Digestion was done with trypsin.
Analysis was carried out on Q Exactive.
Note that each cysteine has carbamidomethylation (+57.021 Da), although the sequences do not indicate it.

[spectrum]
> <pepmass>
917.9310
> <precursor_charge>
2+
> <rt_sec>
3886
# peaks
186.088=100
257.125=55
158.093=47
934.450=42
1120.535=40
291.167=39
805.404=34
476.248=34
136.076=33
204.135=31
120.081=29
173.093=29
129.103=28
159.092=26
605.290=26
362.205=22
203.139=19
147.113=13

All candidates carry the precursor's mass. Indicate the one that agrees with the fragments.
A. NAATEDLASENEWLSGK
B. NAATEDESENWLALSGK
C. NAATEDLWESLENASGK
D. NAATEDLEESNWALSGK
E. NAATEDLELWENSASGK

C, NAATEDLWESLENASGK.

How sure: 99%
Assigned peaks: 129.103 = y1-18; 147.113 = y1; 158.093 = a2; 159.092 = immonium W; 173.093 = int AT; 186.088 = b2; 204.135 = y2; 257.125 = b3; 291.167 = y3; 362.205 = y4; 476.248 = y5; 605.290 = y6; 805.404 = y8; 934.450 = y9; 1120.535 = y10